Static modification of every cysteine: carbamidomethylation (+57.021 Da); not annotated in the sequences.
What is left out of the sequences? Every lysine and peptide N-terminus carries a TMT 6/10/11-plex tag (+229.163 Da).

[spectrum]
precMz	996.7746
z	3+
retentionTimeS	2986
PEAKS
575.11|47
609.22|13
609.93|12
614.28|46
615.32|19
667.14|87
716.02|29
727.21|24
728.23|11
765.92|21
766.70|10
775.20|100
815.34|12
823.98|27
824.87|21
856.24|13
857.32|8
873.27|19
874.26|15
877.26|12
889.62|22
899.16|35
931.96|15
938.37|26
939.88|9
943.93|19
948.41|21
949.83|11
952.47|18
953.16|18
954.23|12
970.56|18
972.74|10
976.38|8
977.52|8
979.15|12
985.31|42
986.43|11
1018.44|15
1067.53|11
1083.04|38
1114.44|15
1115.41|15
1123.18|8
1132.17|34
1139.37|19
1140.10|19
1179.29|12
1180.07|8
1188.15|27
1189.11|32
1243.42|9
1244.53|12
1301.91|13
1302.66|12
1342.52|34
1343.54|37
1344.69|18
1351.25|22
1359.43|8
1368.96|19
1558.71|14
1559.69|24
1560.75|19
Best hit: SQTTTERDS[Phospho]DTDVEEEELPVENR (confidence 0.75); S[Phospho]QTTTERDSDTDVEEEELPVENR (confidence 0.10); other (confidence 0.15)
Protein match: Mediator of DNA damage checkpoint protein 1 (MDC1, Q14676)
Location: 445-467
Protein's organism: Homo sapiens
Peak annotations, taking the likeliest candidate: 614.28 = y5, 727.21 = y6, 856.24 = y7, 985.31 = y8, 1114.44 = y9, 1243.42 = y10, 1342.52 = y11, 1558.71 = y13, 877.26 = b6, 575.11 = b8++, 716.02 = b10++, 823.98 = b12++, 873.27 = b13++, 1188.15 = b18++, 609.22 = b9-H3PO4++, 667.14 = b10-H3PO4++, 1123.18 = b17-NH3++, 615.32 = y5 isotope, 728.23 = y6 isotope, 857.32 = y7 isotope, 986.43 = y8 isotope

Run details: Organism(s): Homo sapiens. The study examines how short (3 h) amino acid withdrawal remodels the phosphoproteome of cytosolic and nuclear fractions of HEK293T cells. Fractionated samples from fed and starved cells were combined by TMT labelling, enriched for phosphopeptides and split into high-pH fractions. Experimental condition: strain: HEK293T; material: cells; extract: phosphopeptide enrichment (Fe-NTA); fraction: 1. Proteins were subjected to digestion with trypsin. These are CID spectra acquired on Orbitrap Fusion Lumos. Fragments were measured at unit resolution, so match them within 0.5 m/z.